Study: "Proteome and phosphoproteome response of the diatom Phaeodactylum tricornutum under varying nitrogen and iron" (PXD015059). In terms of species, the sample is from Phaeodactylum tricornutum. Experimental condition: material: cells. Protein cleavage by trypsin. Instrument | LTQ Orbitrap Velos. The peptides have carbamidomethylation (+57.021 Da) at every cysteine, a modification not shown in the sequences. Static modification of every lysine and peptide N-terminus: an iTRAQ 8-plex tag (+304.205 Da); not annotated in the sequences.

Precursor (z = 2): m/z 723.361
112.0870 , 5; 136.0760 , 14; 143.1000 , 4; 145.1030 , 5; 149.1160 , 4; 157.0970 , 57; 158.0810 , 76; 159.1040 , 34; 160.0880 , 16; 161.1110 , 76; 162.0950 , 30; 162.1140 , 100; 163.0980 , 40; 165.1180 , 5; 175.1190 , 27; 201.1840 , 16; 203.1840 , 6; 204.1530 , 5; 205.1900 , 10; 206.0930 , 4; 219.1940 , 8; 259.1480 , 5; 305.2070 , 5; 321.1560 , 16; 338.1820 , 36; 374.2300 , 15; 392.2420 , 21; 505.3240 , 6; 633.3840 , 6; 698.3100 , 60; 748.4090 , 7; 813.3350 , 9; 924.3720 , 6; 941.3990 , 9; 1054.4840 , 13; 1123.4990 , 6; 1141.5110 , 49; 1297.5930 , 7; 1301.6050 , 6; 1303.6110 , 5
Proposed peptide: SLQDGSSQ(deam)YR (prob. 0.95)
Mods: deamidation on Q8
Chemical formula: C53[13C]7H96N17[15N]O23
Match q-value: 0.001
Protein: Heat shock protein Hsp90 (HSP90, B7GEF7)
Protein's organism: Phaeodactylum tricornutum
Neutral mass: 1444.707 Da
Marked peaks: Imm-R-NH3 = 112.0870, Imm-Y = 136.0760, y1+ = 175.1190, y2-NH3+ = 321.1560, y2+ = 338.1820, b1+ = 392.2420, b2+ = 505.3240, b3+ = 633.3840, y6+ = 698.3100, b4+ = 748.4090, y7+ = 813.3350, y8-NH3+ = 924.3720, y8+ = 941.3990, y9+ = 1054.4840